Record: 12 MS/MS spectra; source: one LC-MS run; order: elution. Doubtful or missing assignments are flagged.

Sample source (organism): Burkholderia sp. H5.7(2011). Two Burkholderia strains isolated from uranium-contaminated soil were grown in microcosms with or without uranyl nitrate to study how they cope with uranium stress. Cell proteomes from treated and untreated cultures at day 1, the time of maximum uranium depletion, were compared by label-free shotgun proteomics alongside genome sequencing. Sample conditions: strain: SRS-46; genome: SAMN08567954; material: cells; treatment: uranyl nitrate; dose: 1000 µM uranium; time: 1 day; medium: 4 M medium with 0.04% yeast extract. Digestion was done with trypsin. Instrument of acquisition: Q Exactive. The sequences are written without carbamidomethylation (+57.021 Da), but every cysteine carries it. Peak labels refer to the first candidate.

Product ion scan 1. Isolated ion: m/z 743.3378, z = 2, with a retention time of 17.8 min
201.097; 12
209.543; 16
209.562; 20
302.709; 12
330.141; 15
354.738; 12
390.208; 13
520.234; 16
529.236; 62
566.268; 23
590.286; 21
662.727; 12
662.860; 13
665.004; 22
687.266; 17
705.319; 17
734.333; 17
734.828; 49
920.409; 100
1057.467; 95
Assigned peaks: 390.208 y3, 590.286 y5, 705.319 y6, 920.409 y8, 1057.467 y9, 529.236 y9++, 330.141 b4, 566.268 b6, 520.234 y9-H2O++, 734.333 prec-H2O++, 734.828 prec-NH3++
Candidate: GGSQVHSQDAESQR (90%)
Molecular formula: C57H92N22O25; Backbone bonds with an ion: 6 of 13; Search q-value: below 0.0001

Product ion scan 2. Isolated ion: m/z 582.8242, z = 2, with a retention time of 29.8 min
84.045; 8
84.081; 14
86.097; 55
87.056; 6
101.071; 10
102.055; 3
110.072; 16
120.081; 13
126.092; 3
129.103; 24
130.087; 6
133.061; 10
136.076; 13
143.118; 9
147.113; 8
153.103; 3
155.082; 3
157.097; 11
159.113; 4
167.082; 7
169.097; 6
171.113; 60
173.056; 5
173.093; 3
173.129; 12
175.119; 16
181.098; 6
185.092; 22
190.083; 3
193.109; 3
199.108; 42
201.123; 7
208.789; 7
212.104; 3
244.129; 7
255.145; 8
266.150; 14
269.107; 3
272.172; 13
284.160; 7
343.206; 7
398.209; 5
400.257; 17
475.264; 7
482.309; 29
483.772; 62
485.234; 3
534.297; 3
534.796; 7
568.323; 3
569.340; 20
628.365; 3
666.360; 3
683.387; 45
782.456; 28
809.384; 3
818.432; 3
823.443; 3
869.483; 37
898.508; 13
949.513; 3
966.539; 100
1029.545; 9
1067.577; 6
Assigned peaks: 175.119 y1, 272.172 y2, 482.309 y4, 569.340 y5, 683.387 y6, 782.456 y7, 869.483 y8, 966.539 y9, 483.772 y9++, 1067.577 y10, 534.297 y10++, 199.108 b2, 255.145 y2-NH3, 666.360 y6-NH3, 949.513 y9-NH3, 475.264 y9-NH3++, 181.098 b2-H2O, 171.113 a2, 157.097 int. PS-CO, 167.082 int. PS-H2O, 185.092 int. PS, 266.150 int. PSV-H2O, 284.160 int. PSV, 485.234 int. PSVNS, 86.097 Imm-L/I, 87.056 Imm-N
Candidate: PTPSVNSPIPR (40%); PTSPVNSPIPR (35%)

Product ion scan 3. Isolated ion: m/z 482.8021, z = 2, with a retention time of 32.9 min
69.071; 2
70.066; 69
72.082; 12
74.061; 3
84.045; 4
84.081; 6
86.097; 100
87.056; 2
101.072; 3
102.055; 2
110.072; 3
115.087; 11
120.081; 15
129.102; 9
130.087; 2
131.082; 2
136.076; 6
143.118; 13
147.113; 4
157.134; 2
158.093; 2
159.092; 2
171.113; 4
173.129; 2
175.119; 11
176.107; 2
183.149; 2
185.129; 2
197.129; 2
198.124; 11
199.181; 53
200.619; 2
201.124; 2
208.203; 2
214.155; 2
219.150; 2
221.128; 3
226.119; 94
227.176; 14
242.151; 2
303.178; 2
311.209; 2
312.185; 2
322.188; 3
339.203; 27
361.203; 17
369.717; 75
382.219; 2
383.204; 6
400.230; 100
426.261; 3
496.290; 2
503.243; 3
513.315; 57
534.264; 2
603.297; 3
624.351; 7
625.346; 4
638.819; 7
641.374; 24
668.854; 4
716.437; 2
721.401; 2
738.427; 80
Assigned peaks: 175.119 y1, 303.178 y3, 400.230 y4, 200.619 y4++, 513.315 y5, 641.374 y6, 738.427 y7, 369.717 y7++, 426.261 y8++, 227.176 b2, 158.093 y1-NH3, 382.219 y4-H2O, 383.204 y4-NH3, 496.290 y5-NH3, 624.351 y6-NH3, 721.401 y7-NH3, 361.203 y7-NH3++, 716.437 b7-NH3, 199.181 a2, 198.124 int. PQ-CO, 214.155 int. QI-CO, 226.119 int. PQ, 242.151 int. QI, 339.203 int. LPQ, 70.066 Imm-P, 84.045 Imm-Q-NH3, 86.097 Imm-L/I, 101.072 Imm-Q
Candidate: ILPQIPAGR (99%)
Molecular formula: C44H77N13O11; Backbone bonds with an ion: 7 of 8; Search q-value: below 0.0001

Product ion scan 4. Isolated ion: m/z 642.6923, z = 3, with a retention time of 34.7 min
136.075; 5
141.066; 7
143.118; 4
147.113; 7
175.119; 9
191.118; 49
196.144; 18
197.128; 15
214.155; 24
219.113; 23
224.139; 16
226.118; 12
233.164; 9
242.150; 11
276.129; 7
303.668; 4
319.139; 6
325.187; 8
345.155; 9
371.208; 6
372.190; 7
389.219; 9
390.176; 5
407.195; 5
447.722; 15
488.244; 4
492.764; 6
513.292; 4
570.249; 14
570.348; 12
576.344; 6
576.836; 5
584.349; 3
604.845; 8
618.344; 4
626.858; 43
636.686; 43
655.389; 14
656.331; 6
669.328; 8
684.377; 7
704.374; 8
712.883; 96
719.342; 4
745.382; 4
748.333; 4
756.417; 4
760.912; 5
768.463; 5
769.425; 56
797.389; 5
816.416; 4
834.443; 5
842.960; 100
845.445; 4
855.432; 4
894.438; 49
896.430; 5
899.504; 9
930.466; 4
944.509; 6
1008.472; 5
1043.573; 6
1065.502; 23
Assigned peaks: 175.119 y1, 626.858 y11++, 684.377 y12++, 712.883 y13++, 769.425 y14++, 842.960 y15++, 899.504 y16++, 242.150 b2, 389.219 b3, 618.344 y11-NH3++, 704.374 y13-NH3++, 760.912 y14-NH3++, 834.443 y15-NH3++, 224.139 b2-H2O, 371.208 b3-H2O, 372.190 b3-NH3, 855.432 b8-NH3, 214.155 a2, 636.686 prec-H2O+++, 325.187 int. PLN
Candidate: QLFIGDTPREAKPLNAR (99%)
Molecular formula: C85H140N26O25; Backbone bonds with an ion: 7 of 16; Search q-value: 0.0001

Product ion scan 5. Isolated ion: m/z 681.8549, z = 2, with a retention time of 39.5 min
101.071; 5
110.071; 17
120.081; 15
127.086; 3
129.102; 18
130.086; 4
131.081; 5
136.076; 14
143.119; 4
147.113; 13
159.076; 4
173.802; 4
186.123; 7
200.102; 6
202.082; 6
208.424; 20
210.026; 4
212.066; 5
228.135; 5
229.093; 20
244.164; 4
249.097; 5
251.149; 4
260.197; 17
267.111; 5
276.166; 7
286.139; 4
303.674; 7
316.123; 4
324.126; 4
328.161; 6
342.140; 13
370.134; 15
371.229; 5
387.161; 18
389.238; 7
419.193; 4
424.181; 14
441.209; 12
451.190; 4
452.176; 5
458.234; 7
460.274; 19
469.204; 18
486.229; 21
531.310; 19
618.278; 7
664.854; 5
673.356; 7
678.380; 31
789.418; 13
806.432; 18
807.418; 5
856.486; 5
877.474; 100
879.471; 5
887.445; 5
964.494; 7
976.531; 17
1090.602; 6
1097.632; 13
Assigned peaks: 147.113 y1, 260.197 y2, 389.238 y3, 460.274 y4, 531.310 y5, 678.380 y6, 806.432 y7, 877.474 y8, 159.076 b2, 387.161 b4, 486.229 b5, 129.102 y1-H2O, 130.086 y1-NH3, 371.229 y3-H2O, 789.418 y7-NH3, 370.134 b4-NH3, 469.204 b5-NH3, 131.081 a2, 458.234 a5, 200.102 int. AQ, 202.082 int. SN, 229.093 int. NN, 316.123 int. SNN, 328.161 int. NNV, 419.193 int. FAAE, 101.071 Imm-Q, 120.081 Imm-F
Candidate: ASNNVAQFAAELK (99%)
Molecular formula: C59H95N17O20; Backbone bonds with an ion: 10 of 12; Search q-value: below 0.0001

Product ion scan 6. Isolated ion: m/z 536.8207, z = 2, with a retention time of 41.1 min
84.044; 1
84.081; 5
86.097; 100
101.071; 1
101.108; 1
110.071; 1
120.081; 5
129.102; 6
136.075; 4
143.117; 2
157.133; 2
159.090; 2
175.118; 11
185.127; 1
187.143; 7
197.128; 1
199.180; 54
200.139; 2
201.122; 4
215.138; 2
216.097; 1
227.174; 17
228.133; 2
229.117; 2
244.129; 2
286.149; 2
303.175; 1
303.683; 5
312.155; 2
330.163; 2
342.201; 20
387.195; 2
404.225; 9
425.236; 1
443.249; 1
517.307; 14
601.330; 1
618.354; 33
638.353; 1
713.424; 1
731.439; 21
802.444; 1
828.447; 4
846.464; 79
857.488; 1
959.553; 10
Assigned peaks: 175.118 y1, 303.175 y2, 404.225 y3, 517.307 y4, 618.354 y5, 731.439 y6, 846.464 y7, 959.553 y8, 227.174 b2, 342.201 b3, 286.149 y2-NH3, 387.195 y3-NH3, 601.330 y5-NH3, 713.424 y6-H2O, 828.447 y7-H2O, 199.180 a2, 187.143 int. LT-CO, 197.128 int. LT-H2O, 201.122 int. LD-CO, 215.138 int. LT, 229.117 int. LD, 312.155 int. DLT-H2O, 330.163 int. DLT, 443.249 int. LDLT, 84.044 Imm-Q-NH3, 86.097 Imm-L/I, 101.071 Imm-Q
Candidate: LLDLTLTQR (99%)
Molecular formula: C47H85N13O15; Backbone bonds with an ion: 8 of 8; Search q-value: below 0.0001

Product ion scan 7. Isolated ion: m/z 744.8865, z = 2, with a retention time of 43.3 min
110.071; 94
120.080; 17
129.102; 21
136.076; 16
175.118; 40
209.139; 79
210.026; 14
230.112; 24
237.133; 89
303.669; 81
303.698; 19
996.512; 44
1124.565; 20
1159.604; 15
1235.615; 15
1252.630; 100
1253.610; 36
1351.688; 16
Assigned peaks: 175.118 y1, 996.512 y8, 1124.565 y9, 1252.630 y10, 1351.688 y11, 237.133 b2, 1235.615 y10-NH3, 209.139 a2, 110.071 Imm-H, 120.080 Imm-F
Candidate: HVQQFVEEGFLR (90%)
Molecular formula: C68H101N19O19; Backbone bonds with an ion: 5 of 11; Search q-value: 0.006

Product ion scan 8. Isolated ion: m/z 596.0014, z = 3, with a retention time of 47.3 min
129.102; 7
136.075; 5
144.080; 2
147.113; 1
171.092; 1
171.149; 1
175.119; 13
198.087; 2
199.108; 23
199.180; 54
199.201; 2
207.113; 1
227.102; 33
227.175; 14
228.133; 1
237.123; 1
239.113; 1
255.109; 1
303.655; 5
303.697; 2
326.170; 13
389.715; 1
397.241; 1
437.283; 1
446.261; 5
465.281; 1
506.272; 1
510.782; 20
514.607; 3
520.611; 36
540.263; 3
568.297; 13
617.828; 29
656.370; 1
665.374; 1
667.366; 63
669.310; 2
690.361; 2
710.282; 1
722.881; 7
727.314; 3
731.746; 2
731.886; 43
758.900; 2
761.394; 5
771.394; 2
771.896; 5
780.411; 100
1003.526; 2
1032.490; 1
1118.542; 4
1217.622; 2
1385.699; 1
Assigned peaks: 175.119 y1, 389.715 y6++, 446.261 y7++, 510.782 y8++, 568.297 y9++, 617.828 y10++, 667.366 y11++, 731.886 y12++, 780.411 y13++, 520.611 y13+++, 227.175 b2, 690.361 y5-NH3, 1003.526 y8-NH3, 1217.622 y10-NH3, 722.881 y12-H2O++, 771.896 y13-NH3++, 199.180 a2, 199.108 int. PE-CO, 227.102 int. PE, 326.170 int. PEV, 540.263 int. PEVVD, 669.310 int. PEVVDE
Candidate: LIPEVVDEIAFQTRR (99%)
Molecular formula: C80H132N22O24; Backbone bonds with an ion: 9 of 14; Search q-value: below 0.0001

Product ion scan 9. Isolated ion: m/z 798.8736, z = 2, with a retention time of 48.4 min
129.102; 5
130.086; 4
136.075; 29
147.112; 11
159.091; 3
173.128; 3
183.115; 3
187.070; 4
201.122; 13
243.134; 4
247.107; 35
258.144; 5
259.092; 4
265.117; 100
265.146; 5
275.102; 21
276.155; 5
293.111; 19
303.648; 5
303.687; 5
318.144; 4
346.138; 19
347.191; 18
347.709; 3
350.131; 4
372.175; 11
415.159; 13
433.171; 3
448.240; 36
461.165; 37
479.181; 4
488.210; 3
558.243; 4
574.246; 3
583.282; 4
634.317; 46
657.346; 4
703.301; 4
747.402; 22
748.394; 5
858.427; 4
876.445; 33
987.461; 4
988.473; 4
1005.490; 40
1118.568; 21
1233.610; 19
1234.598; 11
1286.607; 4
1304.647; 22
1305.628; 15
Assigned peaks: 147.112 y1, 276.155 y2, 347.191 y3, 448.240 y4, 634.317 y5, 747.402 y6, 876.445 y7, 1005.490 y8, 1118.568 y9, 1233.610 y10, 1304.647 y11, 293.111 b2, 479.181 b4, 129.102 y1-H2O, 130.086 y1-NH3, 258.144 y2-H2O, 858.427 y7-H2O, 987.461 y8-H2O, 988.473 y8-NH3, 1286.607 y11-H2O, 275.102 b2-H2O, 346.138 b3-H2O, 461.165 b4-H2O, 574.246 b5-H2O, 703.301 b6-H2O, 265.117 a2, 187.070 int. AD, 243.134 int. LE, 259.092 int. EE, 350.131 int. YAD, 372.175 int. LEE, 488.210 int. WTAE, 136.075 Imm-Y, 159.091 Imm-W
Candidate: EYADLEEIWTAEK (99%)
Molecular formula: C72H105N15O26; Backbone bonds with an ion: 11 of 12; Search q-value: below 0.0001

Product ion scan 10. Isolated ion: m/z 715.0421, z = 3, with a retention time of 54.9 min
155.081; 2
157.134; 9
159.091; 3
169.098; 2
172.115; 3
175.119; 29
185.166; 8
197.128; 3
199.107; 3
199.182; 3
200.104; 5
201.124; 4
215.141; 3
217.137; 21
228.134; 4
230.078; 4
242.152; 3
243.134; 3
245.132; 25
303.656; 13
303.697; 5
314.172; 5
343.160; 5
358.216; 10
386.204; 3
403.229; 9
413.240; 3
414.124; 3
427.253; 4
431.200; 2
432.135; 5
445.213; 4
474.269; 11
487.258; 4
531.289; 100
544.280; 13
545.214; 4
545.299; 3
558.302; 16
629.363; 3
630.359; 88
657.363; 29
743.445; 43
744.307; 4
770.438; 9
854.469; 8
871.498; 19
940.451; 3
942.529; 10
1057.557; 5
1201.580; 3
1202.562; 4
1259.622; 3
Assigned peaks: 175.119 y1, 403.229 y3, 474.269 y4, 531.289 y5, 630.359 y6, 743.445 y7, 871.498 y8, 942.529 y9, 1057.557 y10, 1259.622 y12, 245.132 b2, 358.216 b3, 487.258 b4, 558.302 b5, 657.363 b6, 770.438 b7, 1201.580 b11, 386.204 y3-NH3, 854.469 y8-NH3, 427.253 y8-H2O++, 217.137 a2, 200.104 int. AQ, 215.141 int. IE-CO, 228.134 int. LN, 230.078 int. ND, 242.152 int. QL, 243.134 int. IE, 314.172 int. IEA, 343.160 int. LND, 413.240 int. IEAV, 432.135 int. NDSD
Candidate: MLIEAVLNDSDAQLVGALDR (99%)
Molecular formula: C91H155N25O32S; Backbone bonds with an ion: 16 of 19; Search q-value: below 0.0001

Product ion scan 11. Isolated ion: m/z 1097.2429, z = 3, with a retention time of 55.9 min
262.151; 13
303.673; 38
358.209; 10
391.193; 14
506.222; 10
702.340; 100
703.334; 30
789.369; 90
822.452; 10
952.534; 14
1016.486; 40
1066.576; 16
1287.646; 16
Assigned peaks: 262.151 y2, 391.193 y3, 506.222 y4, 702.340 y6, 789.369 y7, 1016.486 y9, 1287.646 y12, 952.534 b10, 1066.576 b11, 822.452 b9-NH3
Candidate: GPLGTITQAINPLVNVANNDGTLNLSPVDESR (90%)
Molecular formula: C140H233N41O50; Backbone bonds with an ion: 9 of 31; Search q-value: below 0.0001

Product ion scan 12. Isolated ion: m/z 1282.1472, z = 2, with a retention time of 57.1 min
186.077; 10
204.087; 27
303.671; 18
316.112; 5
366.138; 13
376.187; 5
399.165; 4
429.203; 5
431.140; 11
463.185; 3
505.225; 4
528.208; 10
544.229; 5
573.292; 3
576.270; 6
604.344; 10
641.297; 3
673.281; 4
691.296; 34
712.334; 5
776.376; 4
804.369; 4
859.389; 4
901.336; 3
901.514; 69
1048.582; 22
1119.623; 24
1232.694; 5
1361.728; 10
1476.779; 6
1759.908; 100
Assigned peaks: 604.344 y5, 901.514 y8, 1048.582 y9, 1119.623 y10, 1232.694 y11, 1361.728 y12, 1476.779 y13, 1759.908 y15, 376.187 b3, 505.225 b4, 576.270 b5, 691.296 b6, 804.369 b7, 673.281 b6-H2O, 399.165 int. PWD, 429.203 int. EADI, 431.140 int. DEAD, 463.185 int. FDEA, 528.208 int. PWDE, 641.297 int. PWDEI, 712.334 int. PWDEIA
Candidate: LFDEADIPWDEIAFPTVSQTLR (99%)
Molecular formula: C118H175N27O37; Backbone bonds with an ion: 12 of 21; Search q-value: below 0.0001